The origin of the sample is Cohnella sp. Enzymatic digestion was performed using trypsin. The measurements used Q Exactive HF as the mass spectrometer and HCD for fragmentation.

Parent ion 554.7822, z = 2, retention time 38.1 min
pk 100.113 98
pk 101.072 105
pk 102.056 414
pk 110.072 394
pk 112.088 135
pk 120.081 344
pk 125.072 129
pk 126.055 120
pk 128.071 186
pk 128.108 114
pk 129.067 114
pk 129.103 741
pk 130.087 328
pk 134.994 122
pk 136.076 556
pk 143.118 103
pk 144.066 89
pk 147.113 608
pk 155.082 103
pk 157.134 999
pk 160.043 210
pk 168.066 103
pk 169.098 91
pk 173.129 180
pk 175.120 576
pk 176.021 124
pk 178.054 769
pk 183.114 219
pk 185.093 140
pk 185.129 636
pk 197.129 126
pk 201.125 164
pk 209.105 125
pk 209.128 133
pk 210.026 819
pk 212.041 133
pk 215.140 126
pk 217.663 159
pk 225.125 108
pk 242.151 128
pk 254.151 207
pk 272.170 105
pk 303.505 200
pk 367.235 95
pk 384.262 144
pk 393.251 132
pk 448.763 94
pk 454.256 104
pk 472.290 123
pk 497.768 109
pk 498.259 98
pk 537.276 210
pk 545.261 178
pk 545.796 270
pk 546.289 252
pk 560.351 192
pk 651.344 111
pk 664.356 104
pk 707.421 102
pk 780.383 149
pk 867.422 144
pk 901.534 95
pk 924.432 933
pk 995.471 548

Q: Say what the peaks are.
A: 102.06 is imm. E | 120.08 is imm. F | 129.10 is y1-H2O | 130.09 is y1-NH3 | 147.11 is y1 | 157.13 is a2 | 185.13 is b2 | 242.15 is b3 | 393.25 is y3 | 780.38 is y6 | 924.43 is y8 | 995.47 is y9

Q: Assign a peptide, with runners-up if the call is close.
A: LAGSEEEFVK (confidence 99%)

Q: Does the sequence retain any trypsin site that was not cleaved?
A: None.

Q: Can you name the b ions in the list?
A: b2 and b3.

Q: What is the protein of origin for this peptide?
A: serine-type D-Ala-D-Ala carboxypeptidase (KB449_10620, A0ABT6TF94, Cohnella hashimotonis), residues 127 to 136.

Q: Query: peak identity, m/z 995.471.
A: m/z 995.471 is y9: the last 9 residues (AGSEEEFVK), charge 1+.